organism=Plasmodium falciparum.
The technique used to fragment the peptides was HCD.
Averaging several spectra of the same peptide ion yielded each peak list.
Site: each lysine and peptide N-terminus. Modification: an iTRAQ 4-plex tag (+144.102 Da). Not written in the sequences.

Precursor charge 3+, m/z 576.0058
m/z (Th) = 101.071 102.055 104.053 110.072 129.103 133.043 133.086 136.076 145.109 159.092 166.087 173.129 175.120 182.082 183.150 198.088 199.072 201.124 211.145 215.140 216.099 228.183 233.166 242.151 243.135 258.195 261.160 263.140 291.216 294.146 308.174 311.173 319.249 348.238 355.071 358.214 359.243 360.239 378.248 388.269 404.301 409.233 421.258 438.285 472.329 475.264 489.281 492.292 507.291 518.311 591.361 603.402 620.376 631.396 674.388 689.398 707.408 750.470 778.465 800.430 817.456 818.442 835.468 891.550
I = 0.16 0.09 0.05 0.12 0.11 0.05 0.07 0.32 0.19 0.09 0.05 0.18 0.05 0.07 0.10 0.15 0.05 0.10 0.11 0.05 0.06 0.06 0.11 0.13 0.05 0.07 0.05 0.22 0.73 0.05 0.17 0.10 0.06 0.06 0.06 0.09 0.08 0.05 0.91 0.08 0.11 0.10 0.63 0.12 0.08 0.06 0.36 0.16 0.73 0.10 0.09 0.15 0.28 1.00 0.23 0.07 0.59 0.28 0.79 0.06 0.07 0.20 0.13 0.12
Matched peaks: 291.22 y1, 378.25 y2, 507.29 y3, 620.38 y4, 707.41 y5, 835.47 y6, 308.17 b1, 421.26 b2, 518.31 b3, 631.40 b4, 778.47 b5, 891.55 b6, 360.24 y2-H2O, 489.28 y3-H2O, 689.40 y5-H2O, 817.46 y6-H2O, 818.44 y6-NH3, 409.23 y6-H2O(2+), 603.40 a4, 750.47 a5, 173.13 int(SI-CO), 183.15 int(LP-CO), 198.09 int(QS-H2O), 201.12 int(SI), 211.15 int(LP), 215.14 int(IE-CO), 216.10 int(QS), 233.17 int(LF-CO), 242.15 int(IQ), 243.14 int(IE), 261.16 int(LF), 358.21 int(PLF), 101.07 immonium Q, 102.06 immonium E, 136.08 immonium Y, 145.11 whole tag
Interpretation: YLPLFIQSIESK
Assignment confidence: 0.99
PTMs: only the fixed ones
Formula: C77[13C]6H132N16[15N]2O21
Share of listed intensity explained: 79%
Bonds covered: 11 of 11
Stretches of unproven order: none